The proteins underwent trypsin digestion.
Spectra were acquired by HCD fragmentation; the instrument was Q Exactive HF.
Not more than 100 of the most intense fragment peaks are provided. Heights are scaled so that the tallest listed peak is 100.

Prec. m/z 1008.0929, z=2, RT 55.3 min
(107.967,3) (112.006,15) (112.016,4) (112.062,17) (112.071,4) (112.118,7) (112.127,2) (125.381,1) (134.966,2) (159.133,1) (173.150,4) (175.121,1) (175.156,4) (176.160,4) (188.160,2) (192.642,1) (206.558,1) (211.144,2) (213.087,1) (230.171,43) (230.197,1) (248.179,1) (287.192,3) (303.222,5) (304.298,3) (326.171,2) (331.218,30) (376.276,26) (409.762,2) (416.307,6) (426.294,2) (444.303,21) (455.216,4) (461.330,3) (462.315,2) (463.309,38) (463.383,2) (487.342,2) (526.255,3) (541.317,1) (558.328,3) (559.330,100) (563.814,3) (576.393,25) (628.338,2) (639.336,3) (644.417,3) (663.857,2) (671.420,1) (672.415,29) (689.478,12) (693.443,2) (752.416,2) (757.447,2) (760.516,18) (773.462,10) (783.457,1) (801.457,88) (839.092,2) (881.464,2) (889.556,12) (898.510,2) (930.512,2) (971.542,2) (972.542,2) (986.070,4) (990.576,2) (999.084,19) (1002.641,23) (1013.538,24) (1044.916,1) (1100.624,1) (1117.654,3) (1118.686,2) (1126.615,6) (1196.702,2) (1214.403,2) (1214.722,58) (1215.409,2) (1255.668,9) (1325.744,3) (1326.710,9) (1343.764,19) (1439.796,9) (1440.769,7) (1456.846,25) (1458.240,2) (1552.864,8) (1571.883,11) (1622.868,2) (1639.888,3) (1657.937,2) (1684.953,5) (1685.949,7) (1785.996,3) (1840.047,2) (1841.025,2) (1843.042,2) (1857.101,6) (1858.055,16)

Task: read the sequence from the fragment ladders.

Taking the precursor at m/z 1008.0929 with its charge of 2+, we get a neutral mass of 2014.171 Da.

y ladder, read from the C-terminal end, beginning with water plus a proton (19.018):
y1 376.276: +357.258 = K(+229.16)
y2 463.309: +87.033 = S
y3 576.393: +113.084 = L/I
y4 689.478: +113.085 = L/I
y5 760.516: +71.038 = A
y6 889.556: +129.040 = E
y7 1002.641: +113.085 = L/I
y9 1214.722: +212.081 = a gap that fits D + P (order open)
y10 1343.764: +129.042 = E
y11 1456.846: +113.082 = L/I
y12 1571.883: +115.037 = D
y13 1684.953: +113.070 = L/I
Last y ion to MH+: 330.23 = T with the terminal +229.16

Stepping through the b ions from the N-terminus, beginning from a proton (1.007):
b1 331.218: +330.211 = T with the terminal +229.16
b2 444.303: +113.085 = L/I
b3 559.330: +115.027 = D
b4 672.415: +113.085 = L/I
b5 801.457: +129.042 = E
b6 898.510: +97.053 = P
b7 1013.538: +115.028 = D
b8 1126.615: +113.077 = L/I
b9 1255.668: +129.053 = E
b10 1326.710: +71.042 = A
b11 1439.796: +113.086 = L/I
b12 1552.864: +113.068 = L/I
b13 1639.888: +87.024 = S
Mass difference, last b ion to MH+ minus H2O: 357.28 = K(+229.16)

The match is the peptide [TMT6plex]-TIDIEPDIEALLSK[TMT6plex]. Its calculated mass is 2014.160 Da. Caveat: nothing in these steps tells L from I.

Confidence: confident, 99%
Fragment assignments:
  376.276 y1
  463.309 y2
  576.393 y3
  689.478 y4
  760.516 y5
  889.556 y6
  1002.641 y7
  1214.722 y9
  1343.764 y10
  1456.846 y11
  1571.883 y12
  1684.953 y13
  331.218 b1
  444.303 b2
  559.330 b3
  672.415 b4
  801.457 b5
  898.510 b6
  1013.538 b7
  1126.615 b8
  1255.668 b9
  1326.710 b10
  1439.796 b11
  1552.864 b12
  1639.888 b13
  1196.702 y9-H2O
  1325.744 y10-H2O
  426.294 b2-H2O
  541.317 b3-H2O
  303.222 a1
  416.307 a2
  644.417 a4
  773.462 a5
  999.084 prec-H2O 2+
  213.087 int. PD
  326.171 int. PDI
  455.216 int. DIEP
  526.255 int. PDIEA
  639.336 int. PDIEAL
  230.171 tag ion
  1685.949 y13 13C